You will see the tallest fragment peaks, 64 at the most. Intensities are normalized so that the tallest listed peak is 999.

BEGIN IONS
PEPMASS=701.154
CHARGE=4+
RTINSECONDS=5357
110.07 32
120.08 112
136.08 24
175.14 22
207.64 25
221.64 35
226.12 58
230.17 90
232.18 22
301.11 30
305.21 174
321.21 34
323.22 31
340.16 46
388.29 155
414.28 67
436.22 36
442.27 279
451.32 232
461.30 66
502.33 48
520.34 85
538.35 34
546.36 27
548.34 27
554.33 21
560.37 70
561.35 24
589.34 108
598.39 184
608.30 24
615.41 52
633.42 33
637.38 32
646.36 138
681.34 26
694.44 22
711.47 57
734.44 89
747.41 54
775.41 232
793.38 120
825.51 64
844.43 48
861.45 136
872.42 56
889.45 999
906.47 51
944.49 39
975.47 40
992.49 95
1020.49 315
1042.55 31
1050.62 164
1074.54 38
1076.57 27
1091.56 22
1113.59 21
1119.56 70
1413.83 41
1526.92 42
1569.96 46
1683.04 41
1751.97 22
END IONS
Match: (+304.21)-HFGENMVISK(+304.21)PQNLFK(+304.21), 0.99
Theoretical neutral mass: 2800.5880 Da; Intensity explained: 76%; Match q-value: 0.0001; Species: Mus musculus; Measured neutral mass: 2800.587 Da; Stretches of unproven order: S9-K10, P11-Q12
Annotation: 110.07 imm H, 120.08 imm F, 221.64 b1^2, 226.12 internal PQ, 301.11 internal GEN, 305.21 intact tag, 340.16 internal PQN, 414.28 a1, 436.22 b5-18^2, 442.27 b1, 451.32 y1, 502.33 internal SK(+304.21)-18, 520.34 internal SK(+304.21), 561.35 a2, 589.34 b2, 598.39 y2, 615.41 internal ISK(+304.21)-18, 633.42 internal ISK(+304.21), 646.36 b3, 694.44 y3-17, 711.47 y3, 747.41 a4, 775.41 b4, 825.51 y4, 861.45 a5, 872.42 b5-17, 889.45 b5, 992.49 a6, 1020.49 b6, 1050.62 y6, 1091.56 a7, 1119.56 b7, 1569.96 y8, 1683.04 y9, 1751.97 b10

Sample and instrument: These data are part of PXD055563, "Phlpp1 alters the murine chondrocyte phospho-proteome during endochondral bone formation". The sample under study is from Mus musculus. Experimental condition: material: chondrocytes; extract: total protein (unenriched); fraction: 08. The protease used was trypsin. MS used: Orbitrap Fusion Lumos.